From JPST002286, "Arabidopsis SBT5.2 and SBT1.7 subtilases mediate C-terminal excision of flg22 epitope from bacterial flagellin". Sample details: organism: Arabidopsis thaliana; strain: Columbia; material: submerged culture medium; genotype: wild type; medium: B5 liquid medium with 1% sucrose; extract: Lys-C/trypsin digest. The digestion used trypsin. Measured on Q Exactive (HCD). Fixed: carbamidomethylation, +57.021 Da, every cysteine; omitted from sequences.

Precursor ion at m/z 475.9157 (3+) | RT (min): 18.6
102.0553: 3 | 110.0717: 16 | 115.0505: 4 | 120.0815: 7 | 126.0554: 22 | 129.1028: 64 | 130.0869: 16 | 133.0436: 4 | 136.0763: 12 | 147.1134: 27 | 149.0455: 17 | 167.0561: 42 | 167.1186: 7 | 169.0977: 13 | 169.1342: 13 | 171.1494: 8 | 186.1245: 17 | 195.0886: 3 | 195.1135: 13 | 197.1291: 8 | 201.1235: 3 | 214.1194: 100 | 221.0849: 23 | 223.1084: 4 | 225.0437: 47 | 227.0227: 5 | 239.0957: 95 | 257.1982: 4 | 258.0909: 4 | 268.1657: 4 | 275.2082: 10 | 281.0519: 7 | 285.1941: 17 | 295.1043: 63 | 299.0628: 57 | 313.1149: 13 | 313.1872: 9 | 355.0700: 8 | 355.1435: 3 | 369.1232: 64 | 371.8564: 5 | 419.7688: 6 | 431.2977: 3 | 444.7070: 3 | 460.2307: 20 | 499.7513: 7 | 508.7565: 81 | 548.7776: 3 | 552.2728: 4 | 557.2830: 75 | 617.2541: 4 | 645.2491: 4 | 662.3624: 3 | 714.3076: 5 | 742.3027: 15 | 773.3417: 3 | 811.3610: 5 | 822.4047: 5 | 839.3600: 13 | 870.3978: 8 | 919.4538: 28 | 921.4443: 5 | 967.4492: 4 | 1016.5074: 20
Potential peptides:
* GGVVPPPCCAGVKK - confident, 99%
Modifications: only the fixed ones
Error: -1.1 ppm
Observed mass: 1424.725 Da
Stretches of unproven order: C9-A10, G11-V12
Explained peaks:
102.0553: 3 [?] | 110.0717: 16 [?] | 115.0505: 4 [b2] | 120.0815: 7 [?] | 126.0554: 22 [?] | 129.1028: 64 [y1-H2O] | 130.0869: 16 [y1-NH3] | 133.0436: 4 [Imm-C(cam)] | 136.0763: 12 [?] | 147.1134: 27 [y1] | 149.0455: 17 [?] | 167.0561: 42 [?] | 167.1186: 7 [?] | 169.0977: 13 [?] | 169.1342: 13 [?] | 171.1494: 8 [?] | 186.1245: 17 [a3] | 195.0886: 3 [?] | 195.1135: 13 [?] | 197.1291: 8 [?] | 201.1235: 3 [?] | 214.1194: 100 [b3] | 221.0849: 23 [?] | 223.1084: 4 [?] | 225.0437: 47 [?] | 227.0227: 5 [?] | 239.0957: 95 [?] | 257.1982: 4 [y2-H2O] | 258.0909: 4 [?] | 268.1657: 4 [?] | 275.2082: 10 [y2] | 281.0519: 7 [?] | 285.1941: 17 [a4] | 295.1043: 63 [?] | 299.0628: 57 [?] | 313.1149: 13 [?] | 313.1872: 9 [b4] | 355.0700: 8 [?] | 355.1435: 3 [int PPC] | 369.1232: 64 [?] | 371.8564: 5 [?] | 419.7688: 6 [?] | 431.2977: 3 [y4] | 444.7070: 3 [?] | 460.2307: 20 [y8++] | 499.7513: 7 [?] | 508.7565: 81 [y9++] | 548.7776: 3 [?] | 552.2728: 4 [?] | 557.2830: 75 [y10++] | 617.2541: 4 [?] | 645.2491: 4 [int PCCAGV] | 662.3624: 3 [y6] | 714.3076: 5 [?] | 742.3027: 15 [?] | 773.3417: 3 [?] | 811.3610: 5 [?] | 822.4047: 5 [y7] | 839.3600: 13 [?] | 870.3978: 8 [?] | 919.4538: 28 [y8] | 921.4443: 5 [?] | 967.4492: 4 [?] | 1016.5074: 20 [y9]